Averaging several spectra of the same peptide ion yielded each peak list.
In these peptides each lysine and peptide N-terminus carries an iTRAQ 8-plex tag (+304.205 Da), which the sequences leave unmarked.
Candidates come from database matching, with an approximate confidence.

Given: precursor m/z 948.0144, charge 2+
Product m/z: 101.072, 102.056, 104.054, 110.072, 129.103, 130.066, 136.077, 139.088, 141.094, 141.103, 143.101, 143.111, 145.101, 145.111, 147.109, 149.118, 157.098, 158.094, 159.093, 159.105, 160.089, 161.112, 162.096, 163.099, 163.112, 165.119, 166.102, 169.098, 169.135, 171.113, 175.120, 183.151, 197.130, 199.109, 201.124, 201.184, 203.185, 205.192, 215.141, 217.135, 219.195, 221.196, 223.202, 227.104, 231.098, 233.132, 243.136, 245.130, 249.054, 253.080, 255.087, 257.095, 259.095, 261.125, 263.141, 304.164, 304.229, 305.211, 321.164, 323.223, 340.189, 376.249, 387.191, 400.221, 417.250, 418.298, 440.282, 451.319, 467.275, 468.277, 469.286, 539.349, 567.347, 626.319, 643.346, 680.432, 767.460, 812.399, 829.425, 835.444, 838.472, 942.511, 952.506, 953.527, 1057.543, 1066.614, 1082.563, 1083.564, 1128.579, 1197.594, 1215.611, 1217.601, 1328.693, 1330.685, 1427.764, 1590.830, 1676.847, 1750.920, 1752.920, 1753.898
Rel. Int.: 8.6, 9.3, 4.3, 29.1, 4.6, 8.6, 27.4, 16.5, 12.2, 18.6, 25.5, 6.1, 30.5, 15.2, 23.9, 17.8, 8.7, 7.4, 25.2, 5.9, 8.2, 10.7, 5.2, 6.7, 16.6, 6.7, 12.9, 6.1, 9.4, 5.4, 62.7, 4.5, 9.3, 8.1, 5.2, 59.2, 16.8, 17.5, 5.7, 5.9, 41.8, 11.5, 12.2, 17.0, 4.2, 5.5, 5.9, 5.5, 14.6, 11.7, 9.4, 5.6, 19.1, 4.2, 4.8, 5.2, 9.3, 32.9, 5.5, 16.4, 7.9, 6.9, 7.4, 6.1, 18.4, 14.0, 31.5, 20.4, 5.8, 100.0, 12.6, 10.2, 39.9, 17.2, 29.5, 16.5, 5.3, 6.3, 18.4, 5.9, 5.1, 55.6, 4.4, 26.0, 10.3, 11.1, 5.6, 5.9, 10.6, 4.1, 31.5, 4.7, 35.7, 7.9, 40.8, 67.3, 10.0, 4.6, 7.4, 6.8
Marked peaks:
m/z 175.120: y1 +R
m/z 304.164: y2 +E
m/z 417.250: y3 +L
m/z 643.346: y5 +PE
m/z 829.425: y6 +W
m/z 942.511: y7 +I
m/z 1057.543: y8 +D
m/z 1128.579: y9 +A
m/z 1215.611: y10 +S
m/z 1328.693: y11 +L
m/z 1427.764: y12 +V
m/z 468.277: b1 +Y
m/z 567.347: b2 +V
m/z 680.432: b3 +L
m/z 767.460: b4 +S
m/z 953.527: b6 +AD
m/z 1066.614: b7 +I
m/z 158.094: y1-NH3
m/z 400.221: y3-NH3
m/z 626.319: y5-NH3
m/z 812.399: y6-NH3
m/z 1197.594: y10-H2O
m/z 440.282: a1
m/z 539.349: a2
m/z 199.109: int(PE-CO)
m/z 201.124: int(LS)
m/z 215.141: int(EL-CO)
m/z 227.104: int(PE)
m/z 243.136: int(EL)
m/z 340.189: int(PEL)
m/z 387.191: int(LSAD)
m/z 102.056: immonium E
m/z 136.077: immonium Y
m/z 159.093: immonium W
m/z 305.211: whole tag
m/z 469.286: b1 isotope
Proposed peptides:
#1 YVLSADIWPELER (prob. 0.99)
PTMs: only the fixed ones
Elemental formula: C81[13C]7H135N20[15N]O25
Backbone bonds with an ion: 11 of 12
Protein: UTP--glucose-1-phosphate uridylyltransferase (galF, P0AAB6)
Taxon: Escherichia coli
Order not shown by the fragments: P9-E10

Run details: The specimen is from Escherichia coli. Dissociation method: HCD.